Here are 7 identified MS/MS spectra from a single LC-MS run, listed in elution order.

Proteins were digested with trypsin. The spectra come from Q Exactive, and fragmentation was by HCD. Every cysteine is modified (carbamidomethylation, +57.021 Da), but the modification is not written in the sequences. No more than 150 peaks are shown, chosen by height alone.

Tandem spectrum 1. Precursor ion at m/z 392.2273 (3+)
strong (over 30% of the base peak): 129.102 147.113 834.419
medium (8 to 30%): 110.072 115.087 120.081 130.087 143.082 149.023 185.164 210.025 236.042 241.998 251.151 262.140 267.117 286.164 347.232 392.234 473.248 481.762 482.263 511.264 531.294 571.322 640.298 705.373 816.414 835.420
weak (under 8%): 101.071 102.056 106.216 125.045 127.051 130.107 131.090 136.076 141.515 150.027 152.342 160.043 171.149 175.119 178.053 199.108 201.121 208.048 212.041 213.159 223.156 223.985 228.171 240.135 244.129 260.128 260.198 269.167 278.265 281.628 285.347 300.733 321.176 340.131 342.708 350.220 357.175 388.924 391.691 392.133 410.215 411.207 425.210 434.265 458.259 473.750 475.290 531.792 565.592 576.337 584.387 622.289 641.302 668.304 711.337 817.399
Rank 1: IVKEETQSLK
Posterior probability: 99%
Peak assignments:
101.07	immonium Q
102.06	immonium E
129.10	y_1-H2O
130.09	y_1-NH3
130.11	y_1-H2O M+1
131.09	y_1-NH3 M+1
147.11	y_1
185.16	a_2
213.16	b_2
260.20	y_2
347.23	y_3
458.26	y_4-NH3
473.25	y_8-NH3²⁺
473.75	y_8-NH3²⁺ M+1
475.29	y_4
481.76	y_8²⁺
482.26	y_8²⁺ M+1
531.29	y_9²⁺
531.79	y_9²⁺ M+1
576.34	y_5
705.37	y_6
816.41	y_7-H2O
817.40	y_7-NH3
834.42	y_7
835.42	y_7 M+1

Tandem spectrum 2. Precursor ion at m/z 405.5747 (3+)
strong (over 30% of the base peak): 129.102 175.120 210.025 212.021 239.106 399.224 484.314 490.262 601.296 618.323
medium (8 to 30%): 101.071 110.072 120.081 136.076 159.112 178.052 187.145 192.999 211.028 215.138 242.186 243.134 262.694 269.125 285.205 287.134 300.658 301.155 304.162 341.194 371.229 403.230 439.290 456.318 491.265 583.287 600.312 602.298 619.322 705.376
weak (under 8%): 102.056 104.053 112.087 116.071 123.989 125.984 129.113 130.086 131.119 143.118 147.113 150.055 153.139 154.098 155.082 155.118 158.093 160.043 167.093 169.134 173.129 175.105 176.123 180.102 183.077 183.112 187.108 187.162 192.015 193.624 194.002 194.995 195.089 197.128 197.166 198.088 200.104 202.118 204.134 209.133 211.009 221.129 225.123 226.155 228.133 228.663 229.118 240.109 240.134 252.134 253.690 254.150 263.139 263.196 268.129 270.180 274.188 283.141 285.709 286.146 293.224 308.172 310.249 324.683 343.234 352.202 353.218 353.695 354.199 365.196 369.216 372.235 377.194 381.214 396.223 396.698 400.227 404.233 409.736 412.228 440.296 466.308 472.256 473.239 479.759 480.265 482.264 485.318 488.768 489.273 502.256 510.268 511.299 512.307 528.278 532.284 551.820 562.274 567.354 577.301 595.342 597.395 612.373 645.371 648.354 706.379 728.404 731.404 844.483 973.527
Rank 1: LKELIQSVER
Posterior probability: 99%
Peak assignments:
101.07	immonium Q
102.06	immonium E
112.09	immonium R-NH3
129.11	immonium R
158.09	y_1-NH3
175.12	y_1
176.12	y_1 M+1
202.12	y_3²⁺
242.19	b_2
287.13	y_2-NH3
300.66	y_5-H2O²⁺
304.16	y_2
343.23	a_3
353.22	b_3-H2O
354.20	b_3-NH3
371.23	b_3
372.24	b_3 M+1
403.23	y_3
404.23	y_3 M+1
456.32	a_4
472.26	y_4-H2O
473.24	y_4-NH3
484.31	b_4
485.32	b_4 M+1
490.26	y_4
491.27	y_4 M+1
597.40	b_5
600.31	y_5-H2O
601.30	y_5-NH3
602.30	y_5-NH3 M+1
618.32	y_5
619.32	y_5 M+1
731.40	y_6
844.48	y_7
973.53	y_8

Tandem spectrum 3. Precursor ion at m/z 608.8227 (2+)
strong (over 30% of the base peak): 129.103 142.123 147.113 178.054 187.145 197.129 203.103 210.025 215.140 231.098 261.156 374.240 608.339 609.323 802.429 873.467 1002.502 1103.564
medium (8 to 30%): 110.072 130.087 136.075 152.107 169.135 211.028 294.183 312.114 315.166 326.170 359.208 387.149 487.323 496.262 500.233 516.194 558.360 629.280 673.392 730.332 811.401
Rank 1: LTEAEDAIINK
Posterior probability: 99%
Peak assignments:
129.10	y_1-H2O
130.09	y_1-NH3
147.11	y_1
187.15	a_2
197.13	b_2-H2O
203.10	internal-TE-CO
215.14	b_2
231.10	internal-TE
261.16	y_2
326.17	b_3-H2O
374.24	y_3
387.15	internal-AEDA
487.32	y_4
558.36	y_5
673.39	y_6
730.33	b_7
802.43	y_7
873.47	y_8
1002.50	y_9
1103.56	y_10

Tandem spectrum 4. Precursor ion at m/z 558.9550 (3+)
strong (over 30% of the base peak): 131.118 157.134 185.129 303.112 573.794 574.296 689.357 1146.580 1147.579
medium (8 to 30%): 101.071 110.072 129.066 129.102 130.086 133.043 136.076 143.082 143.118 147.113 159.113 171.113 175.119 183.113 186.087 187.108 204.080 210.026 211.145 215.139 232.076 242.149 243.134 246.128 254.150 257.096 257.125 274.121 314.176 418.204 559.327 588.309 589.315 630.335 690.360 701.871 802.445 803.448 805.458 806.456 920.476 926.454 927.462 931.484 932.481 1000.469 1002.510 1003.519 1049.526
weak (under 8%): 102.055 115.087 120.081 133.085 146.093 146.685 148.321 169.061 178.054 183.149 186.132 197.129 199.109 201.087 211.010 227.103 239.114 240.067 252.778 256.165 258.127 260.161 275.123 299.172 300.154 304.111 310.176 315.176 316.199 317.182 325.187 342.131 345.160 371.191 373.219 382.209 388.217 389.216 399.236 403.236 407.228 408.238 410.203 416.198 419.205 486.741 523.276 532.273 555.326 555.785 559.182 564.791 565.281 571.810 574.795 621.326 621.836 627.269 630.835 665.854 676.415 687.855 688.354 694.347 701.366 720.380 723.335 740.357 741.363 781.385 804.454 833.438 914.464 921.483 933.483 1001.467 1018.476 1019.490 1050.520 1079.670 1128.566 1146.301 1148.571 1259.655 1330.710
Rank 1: LCAALPEDERLPYK
Posterior probability: 99%
Peak assignments:
102.06	immonium E
129.10	y_1-H2O
130.09	y_1-NH3
133.04	immonium C(cam)
136.08	immonium Y
147.11	y_1
246.13	a_2
256.17	internal-AAL
274.12	b_2
275.12	b_2 M+1
303.11	internal-CAA
310.18	y_2
342.13	internal-PED
345.16	b_3
389.22	y_3-H2O
399.24	internal-ERL
403.24	y_6²⁺
407.23	y_3
416.20	b_4
564.79	y_9-H2O²⁺
565.28	y_9-NH3²⁺
573.79	y_9²⁺
574.30	y_9²⁺ M+1
574.80	y_9²⁺ M+2
621.33	y_10-H2O²⁺
627.27	internal-PEDER
630.34	y_10²⁺
630.84	y_10²⁺ M+1
665.85	y_11²⁺
676.42	y_5
701.37	y_12²⁺
701.87	y_12²⁺ M+1
740.36	internal-PEDERL
741.36	internal-PEDERL M+1
781.39	y_13²⁺
805.46	y_6
806.46	y_6 M+1
920.48	y_7
921.48	y_7 M+1
1049.53	y_8
1050.52	y_8 M+1
1128.57	y_9-H2O
1146.58	y_9
1147.58	y_9 M+1
1259.66	y_10
1330.71	y_11

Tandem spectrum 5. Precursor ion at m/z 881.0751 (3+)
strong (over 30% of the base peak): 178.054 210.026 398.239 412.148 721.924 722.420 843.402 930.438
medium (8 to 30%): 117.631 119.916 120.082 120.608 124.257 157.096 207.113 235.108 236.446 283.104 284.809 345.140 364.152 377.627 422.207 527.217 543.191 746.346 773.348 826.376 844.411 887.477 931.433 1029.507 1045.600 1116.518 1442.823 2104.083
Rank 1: AYEYINSALDAGEQSVSPPMQENK
Posterior probability: 90%
Peak assignments:
207.11	a_2
235.11	b_2
345.14	internal-EQS
364.15	b_3
422.21	y_7²⁺
527.22	b_4
746.35	y_6
826.38	y_7-NH3
843.40	y_7
844.41	y_7 M+1
930.44	y_8
931.43	y_8 M+1
1029.51	y_9

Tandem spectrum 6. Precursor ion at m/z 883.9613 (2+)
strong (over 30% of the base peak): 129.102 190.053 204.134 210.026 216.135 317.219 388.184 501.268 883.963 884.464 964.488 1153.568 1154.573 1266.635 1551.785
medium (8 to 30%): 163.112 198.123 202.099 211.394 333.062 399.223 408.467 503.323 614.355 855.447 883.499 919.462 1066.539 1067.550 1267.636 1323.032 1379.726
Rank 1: SKGDLISFDSVDSVLGK
Posterior probability: 99%
Peak assignments:
129.10	y_1-H2O
198.12	b_2-H2O
204.13	y_2
216.14	b_2
317.22	y_3
388.18	b_4
399.22	internal-GDLI
501.27	b_5
503.32	y_5
614.36	b_6
883.96	parent²⁺
884.46	parent²⁺ M+1
919.46	y_9
1066.54	y_10
1067.55	y_10 M+1
1153.57	y_11
1154.57	y_11 M+1
1266.64	y_12
1267.64	y_12 M+1
1379.73	y_13
1551.79	y_15

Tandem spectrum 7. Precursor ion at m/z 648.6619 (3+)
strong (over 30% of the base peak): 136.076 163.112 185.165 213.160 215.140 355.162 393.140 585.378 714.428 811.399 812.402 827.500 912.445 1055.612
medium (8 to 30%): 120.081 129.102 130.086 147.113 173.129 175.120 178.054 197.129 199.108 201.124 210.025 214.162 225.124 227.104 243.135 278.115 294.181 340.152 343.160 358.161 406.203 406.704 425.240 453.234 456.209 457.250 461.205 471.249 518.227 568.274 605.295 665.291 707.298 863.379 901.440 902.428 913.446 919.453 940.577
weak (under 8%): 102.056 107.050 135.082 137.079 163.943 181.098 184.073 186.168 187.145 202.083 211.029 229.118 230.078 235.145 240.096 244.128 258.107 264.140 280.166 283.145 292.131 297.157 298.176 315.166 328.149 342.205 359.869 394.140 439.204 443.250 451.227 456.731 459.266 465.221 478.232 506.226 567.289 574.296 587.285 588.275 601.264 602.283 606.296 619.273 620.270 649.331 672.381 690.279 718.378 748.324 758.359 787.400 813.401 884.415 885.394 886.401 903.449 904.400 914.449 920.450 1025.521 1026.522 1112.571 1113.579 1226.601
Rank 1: IVYNDLNSITPEQYFK
Posterior probability: 99%
Peak assignments:
102.06	immonium E
120.08	immonium F
129.10	y_1-H2O
130.09	y_1-NH3
136.08	immonium Y
137.08	immonium Y M+1
147.11	y_1
185.17	a_2
186.17	a_2 M+1
213.16	b_2
214.16	b_2 M+1
294.18	y_2
297.16	internal-LNS-H2O
315.17	internal-LNS
328.15	internal-TPE
343.16	internal-NDL
355.16	internal-PEQ
393.14	internal-YND
394.14	internal-YND M+1
406.20	y_6²⁺
406.70	y_6²⁺ M+1
456.21	internal-TPEQ
456.73	y_7²⁺
457.25	y_3
506.23	internal-YNDL
518.23	internal-PEQY
567.29	y_4-H2O
568.27	y_4-NH3
587.29	b_5-H2O
588.28	b_5-NH3
605.30	b_5
606.30	b_5 M+1
665.29	internal-PEQYF
718.38	b_6
811.40	y_6
812.40	y_6 M+1
813.40	y_6 M+2
901.44	b_8-H2O
902.43	b_8-NH3
912.45	y_7
913.45	y_7 M+1
914.45	y_7 M+2
919.45	b_8
920.45	b_8 M+1
1025.52	y_8
1026.52	y_8 M+1
1112.57	y_9
1113.58	y_9 M+1
1226.60	y_10
Likely co-fragmented peptide: ELDILEPTVIR (2+, m/z 649.37): y_1 175.12, b_2 243.14, b_3 358.16, b_4 471.25, y_7 827.50, y_8 940.58, y_9 1055.61